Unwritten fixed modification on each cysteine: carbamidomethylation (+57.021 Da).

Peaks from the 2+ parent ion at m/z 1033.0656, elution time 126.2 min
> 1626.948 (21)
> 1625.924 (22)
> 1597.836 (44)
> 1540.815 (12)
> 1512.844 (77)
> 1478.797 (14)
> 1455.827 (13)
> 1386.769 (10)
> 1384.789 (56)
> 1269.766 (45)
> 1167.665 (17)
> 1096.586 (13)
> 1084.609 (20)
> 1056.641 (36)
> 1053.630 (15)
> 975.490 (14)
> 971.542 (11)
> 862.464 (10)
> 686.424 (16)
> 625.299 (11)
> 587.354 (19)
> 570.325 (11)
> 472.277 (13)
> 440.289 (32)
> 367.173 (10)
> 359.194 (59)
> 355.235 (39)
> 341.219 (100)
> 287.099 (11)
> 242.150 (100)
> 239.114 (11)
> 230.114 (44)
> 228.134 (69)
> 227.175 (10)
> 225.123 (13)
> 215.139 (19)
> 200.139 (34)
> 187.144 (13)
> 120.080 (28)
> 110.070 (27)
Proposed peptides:
* IQLLGTTELSFYNLLPDK (confidence 0.90)
Elemental formula: C96H153N21O29
Calculated monoisotopic mass: 2064.1143 Da
Explained intensity: 38%
Protein's organism: Staphylococcus aureus
Interpreted peaks: 120.080 F immonium, 225.123 b2-NH3, 242.150 b2, 341.219 internal-NLL, 355.235 b3, 359.194 y3, 472.277 y4, 862.464 y7, 1096.586 y9, 1540.815 y13, 1597.836 y14

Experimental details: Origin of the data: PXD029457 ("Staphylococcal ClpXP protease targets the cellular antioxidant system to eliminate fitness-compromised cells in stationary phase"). Organism of origin: Staphylococcus aureus. Proteolytic enzyme: trypsin. Instrument for these spectra: Orbitrap Fusion Lumos.